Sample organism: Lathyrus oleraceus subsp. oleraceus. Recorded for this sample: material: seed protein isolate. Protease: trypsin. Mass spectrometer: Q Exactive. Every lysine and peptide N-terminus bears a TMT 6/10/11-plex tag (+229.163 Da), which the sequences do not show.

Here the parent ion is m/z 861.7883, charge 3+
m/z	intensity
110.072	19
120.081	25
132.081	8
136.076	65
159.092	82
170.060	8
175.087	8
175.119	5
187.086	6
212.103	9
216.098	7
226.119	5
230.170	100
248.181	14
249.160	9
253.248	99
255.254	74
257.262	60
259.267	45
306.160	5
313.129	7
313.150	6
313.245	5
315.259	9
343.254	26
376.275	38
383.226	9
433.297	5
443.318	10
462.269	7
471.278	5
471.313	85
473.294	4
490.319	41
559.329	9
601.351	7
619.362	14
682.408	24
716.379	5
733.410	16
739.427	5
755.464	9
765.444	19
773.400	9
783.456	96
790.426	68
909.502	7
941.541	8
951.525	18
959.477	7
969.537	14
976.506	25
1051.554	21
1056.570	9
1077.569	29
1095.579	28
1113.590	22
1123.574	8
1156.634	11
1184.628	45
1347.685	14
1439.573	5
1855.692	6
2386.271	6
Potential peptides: {"LQPNTWSGAYLFWGNENK": 0.99}
Modifications: only the fixed ones
Chemical formula: C115[13C]8H177N27[15N]2O32
Calculated mass: 2582.3324 Da
Error: +4.1 ppm
Explained intensity: 67%
Bonds covered: 16 of 17
Taxon: Pisum sativum
Observed mass: 2582.343 Da
Explained peaks:
110.072	19	?
120.081	25	F immonium
132.081	8	?
136.076	65	Y immonium
159.092	82	W immonium
170.060	8	?
175.087	8	?
175.119	5	?
187.086	6	?
212.103	9	internal PN
216.098	7	internal NT
226.119	5	internal QP
230.170	100	whole tag
248.181	14	?
249.160	9	?
253.248	99	?
255.254	74	?
257.262	60	?
259.267	45	?
306.160	5	?
313.129	7	?
313.150	6	internal PNT
313.245	5	?
315.259	9	a(1)
343.254	26	b(1)
376.275	38	y(1)
383.226	9	?
433.297	5	?
443.318	10	a(2)
462.269	7	?
471.278	5	?
471.313	85	b(2)
473.294	4	y(2)-NH3
490.319	41	y(2)
559.329	9	?
601.351	7	y(3)-H2O
619.362	14	y(3)
682.408	24	b(4)
716.379	5	y(4)-NH3
733.410	16	y(4)
739.427	5	?
755.464	9	a(5)
765.444	19	b(5)-H2O
773.400	9	y(5)-NH3
783.456	96	b(5)
790.426	68	y(5)
909.502	7	?
941.541	8	a(6)
951.525	18	b(6)-H2O
959.477	7	y(6)-NH3
969.537	14	b(6)
976.506	25	y(6)
1051.554	21	?
1056.570	9	b(7)
1077.569	29	?
1095.579	28	b(8)-H2O
1113.590	22	b(8)
1123.574	8	y(7)
1156.634	11	a(9)
1184.628	45	b(9)
1347.685	14	b(10)
1439.573	5	?
1855.692	6	?
2386.271	6	?